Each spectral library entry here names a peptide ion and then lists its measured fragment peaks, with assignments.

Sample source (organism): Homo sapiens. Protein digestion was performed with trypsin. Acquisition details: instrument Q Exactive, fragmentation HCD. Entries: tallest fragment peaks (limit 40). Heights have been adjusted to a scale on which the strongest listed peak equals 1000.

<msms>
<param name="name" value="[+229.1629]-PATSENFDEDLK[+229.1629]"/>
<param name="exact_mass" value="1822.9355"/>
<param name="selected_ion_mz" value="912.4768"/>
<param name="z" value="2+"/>
<moz>138.055 155.080 176.159 186.153 186.298 188.159 210.233 222.075 230.170 237.939 248.179 301.030 316.460 359.212 359.248 370.266 376.276 398.260 403.511 489.359 499.307 563.741 604.386 625.733 711.698 726.382 733.428 829.421 848.461 948.291 995.527 1091.515 1323.656 1335.592 1351.547 1594.790 1595.769 1666.819 1669.815 1684.491</moz>
<I>58 41 45 49 46 61 39 38 1000 39 37 40 39 64 51 103 310 258 45 747 94 49 84 58 62 54 213 102 69 54 76 201 68 380 67 210 87 332 202 68</I>
<assignment>"" "" "" "" "" "" "" "" "intact tag" "" "" "" "" "" "y(1)-NH3" "a(2)" "y(1)" "b(2)" "" "y(2)" "b(3)" "" "y(3)" "" "" "" "y(4)" "b(6)" "y(5)" "" "y(6)" "b(8)" "" "b(10)" "" "" "" "" "" ""</assignment>
</msms>
Confidence in the match: 99%

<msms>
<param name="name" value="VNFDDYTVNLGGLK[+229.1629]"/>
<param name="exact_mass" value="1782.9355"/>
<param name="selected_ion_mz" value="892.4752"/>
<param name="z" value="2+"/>
<moz>120.081 136.076 169.097 175.119 197.092 214.119 230.170 234.124 262.118 263.103 301.244 316.166 329.239 362.134 376.276 377.146 378.129 394.125 457.297 459.188 477.161 489.360 492.173 546.382 570.382 602.400 603.403 641.420 716.487 741.488 813.503 830.530 929.598 1030.644 1193.705 1213.673 1454.815 1624.918 1625.917 1627.924</moz>
<I>116 123 93 65 72 298 559 112 148 59 121 63 159 86 557 71 174 70 178 58 90 157 122 308 63 68 1000 92 358 61 96 619 285 239 78 96 104 69 83 91</I>
<assignment>"F immonium" "Y immonium" "" "" "b(2)-NH3" "b(2)" "intact tag" "internal NF-CO" "internal NF" "internal FD" "" "" "" "" "y(1)" "internal NFD" "internal FDD" "internal DDY" "" "b(4)-NH3" "" "y(2)" "internal NFDD" "y(3)" "" "" "y(4)" "" "y(5)" "" "y(6)-NH3" "y(6)" "y(7)" "y(8)" "y(9)" "" "" "" "" ""</assignment>
</msms>
Confidence in the match: 99%